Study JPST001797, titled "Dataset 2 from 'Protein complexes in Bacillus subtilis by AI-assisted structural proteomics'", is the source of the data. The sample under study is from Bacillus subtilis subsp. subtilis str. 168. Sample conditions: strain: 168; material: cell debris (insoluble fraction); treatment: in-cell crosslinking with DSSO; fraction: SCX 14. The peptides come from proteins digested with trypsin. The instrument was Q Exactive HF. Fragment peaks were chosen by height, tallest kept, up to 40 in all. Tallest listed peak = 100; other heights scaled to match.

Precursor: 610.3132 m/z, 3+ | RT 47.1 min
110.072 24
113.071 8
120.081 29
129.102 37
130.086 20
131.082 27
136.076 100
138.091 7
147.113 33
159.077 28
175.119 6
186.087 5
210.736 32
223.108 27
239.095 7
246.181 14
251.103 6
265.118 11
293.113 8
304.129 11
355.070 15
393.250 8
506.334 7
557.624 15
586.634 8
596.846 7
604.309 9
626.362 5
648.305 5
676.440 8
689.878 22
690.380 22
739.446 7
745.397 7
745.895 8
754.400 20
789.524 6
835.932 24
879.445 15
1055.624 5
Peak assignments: 110.07: imm(H); 120.08: imm(F); 129.10: y1-H2O; 130.09: y1-NH3; 131.08: a2; 136.08: imm(Y); 147.11: y1; 159.08: b2; 223.11: int. SY-CO; 246.18: y2; 251.10: int. SY; 265.12: int. YE-CO; 293.11: int. YE; 304.13: b3-H2O; 393.25: y3; 506.33: y4; 557.62: y14+++; 586.63: y15+++; 596.85: y10++; 604.31: prec-H2O+++; 676.44: y6; 689.88: y12++; 690.38: y12++ M+1; 745.40: y13-H2O++; 745.90: y13-H2O++ M+1; 754.40: y13++; 789.52: y7; 835.93: y14++; 879.45: y15++; 1055.62: y9
Top hit: ASYEGEHHELGILFVK [0.99]
Calculated monoisotopic mass: 1827.9155 Da | Error: +1.2 ppm | Matched intensity: 85% | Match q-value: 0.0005 | Species: Bacillus subtilis | Observed mass: 1827.918 Da | Residues the ladder does not order: G5-E6, H8-E9, G11-I12